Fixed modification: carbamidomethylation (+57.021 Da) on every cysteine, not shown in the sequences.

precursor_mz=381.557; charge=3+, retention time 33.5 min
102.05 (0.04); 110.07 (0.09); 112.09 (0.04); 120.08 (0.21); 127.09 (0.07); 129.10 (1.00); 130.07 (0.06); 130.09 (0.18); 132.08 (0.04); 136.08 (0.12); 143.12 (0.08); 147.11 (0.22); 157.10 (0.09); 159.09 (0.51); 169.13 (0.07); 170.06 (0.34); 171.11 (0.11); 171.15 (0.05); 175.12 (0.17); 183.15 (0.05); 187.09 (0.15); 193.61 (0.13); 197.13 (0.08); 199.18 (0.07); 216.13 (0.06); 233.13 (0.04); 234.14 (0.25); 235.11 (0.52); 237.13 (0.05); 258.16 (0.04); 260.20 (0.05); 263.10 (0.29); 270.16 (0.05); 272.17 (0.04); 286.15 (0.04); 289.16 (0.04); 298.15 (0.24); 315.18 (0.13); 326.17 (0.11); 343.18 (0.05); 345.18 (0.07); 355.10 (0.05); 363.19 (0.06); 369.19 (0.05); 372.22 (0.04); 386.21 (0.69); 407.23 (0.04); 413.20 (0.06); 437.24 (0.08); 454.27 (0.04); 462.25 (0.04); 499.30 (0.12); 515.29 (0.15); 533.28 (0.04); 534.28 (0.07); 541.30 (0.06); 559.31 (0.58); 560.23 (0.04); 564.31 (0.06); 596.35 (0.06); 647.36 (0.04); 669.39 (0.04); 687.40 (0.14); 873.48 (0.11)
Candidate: IGVWKPVESK
Probability: 0.99
Modified residues: none
Formula: C54H87N13O14
Share of listed intensity explained: 47%
Bonds covered: 9 of 9
Protein match: Regulator of G-protein signaling 22 (RGS22, Q8NE09)
Fragment assignments:
102.05: E immonium
129.10: y(1)-H2O
130.09: y(1)-NH3
143.12: a(2)
147.11: y(1)
159.09: W immonium
171.11: b(2)
216.13: y(2)-H2O
234.14: y(2)
326.17: int(PVE)
343.18: int(GVW)
345.18: y(3)-H2O
363.19: y(3)
413.20: int(PVES)
437.24: y(7)++
454.27: int(KPVE)
462.25: y(4)
515.29: y(9)++
541.30: y(5)-H2O
559.31: y(5)
669.39: y(6)-H2O
687.40: y(6)
873.48: y(7)

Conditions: Sample: Homo sapiens. The sample: material: ejaculated spermatozoa. Enzyme used for proteolysis: trypsin. The experiment used HCD for fragmentation.